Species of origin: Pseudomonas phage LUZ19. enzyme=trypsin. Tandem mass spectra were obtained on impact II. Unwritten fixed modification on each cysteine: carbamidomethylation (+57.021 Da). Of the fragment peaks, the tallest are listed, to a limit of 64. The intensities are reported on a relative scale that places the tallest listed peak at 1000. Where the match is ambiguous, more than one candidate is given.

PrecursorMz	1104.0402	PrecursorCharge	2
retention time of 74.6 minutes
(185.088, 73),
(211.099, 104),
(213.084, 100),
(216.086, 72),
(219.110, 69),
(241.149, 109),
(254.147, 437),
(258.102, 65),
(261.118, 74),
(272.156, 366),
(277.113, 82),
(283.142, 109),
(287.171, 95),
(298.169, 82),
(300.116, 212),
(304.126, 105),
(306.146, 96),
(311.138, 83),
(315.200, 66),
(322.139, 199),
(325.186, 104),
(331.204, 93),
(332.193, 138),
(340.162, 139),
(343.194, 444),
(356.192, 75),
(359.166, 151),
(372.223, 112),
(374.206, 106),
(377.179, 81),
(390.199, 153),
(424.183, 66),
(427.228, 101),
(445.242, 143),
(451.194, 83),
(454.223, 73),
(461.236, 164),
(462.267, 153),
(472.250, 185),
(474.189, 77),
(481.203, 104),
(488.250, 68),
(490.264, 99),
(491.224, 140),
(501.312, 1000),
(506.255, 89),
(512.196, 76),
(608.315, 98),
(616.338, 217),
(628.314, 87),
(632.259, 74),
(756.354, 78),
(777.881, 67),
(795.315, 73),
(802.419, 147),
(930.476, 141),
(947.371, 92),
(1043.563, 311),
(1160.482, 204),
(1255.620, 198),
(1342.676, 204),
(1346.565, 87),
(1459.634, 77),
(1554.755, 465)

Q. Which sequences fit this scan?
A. GTLAFYPDSPDLQWDGLGVR 99%

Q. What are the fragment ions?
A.
internal AF	219.11
b3-H2O	254.15
b3	272.16
internal FY-CO	283.14
internal PDS	300.12
internal FY	311.14
a4	315.20
b4-H2O	325.19
y3	331.20
internal LAF	332.19
b4	343.19
a5	462.27
b5-H2O	472.25
b5	490.26
y5	501.31
internal PDSPD	512.20
y6	616.34
y11^2	628.31
y14^2	777.88
y7	802.42
y8	930.48
y9	1043.56
y11	1255.62
y12	1342.68
y14	1554.76

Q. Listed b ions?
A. b3, b4 and b5.

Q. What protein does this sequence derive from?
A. Tail tubular protein A (gp33, A9J7B9), residues 71 to 90.

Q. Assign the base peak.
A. It is y5 at m/z 501.312: the last 5 residues (GLGVR), charge 1+.

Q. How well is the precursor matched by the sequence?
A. Expected m/z 1104.0420; deviation -1.6 ppm.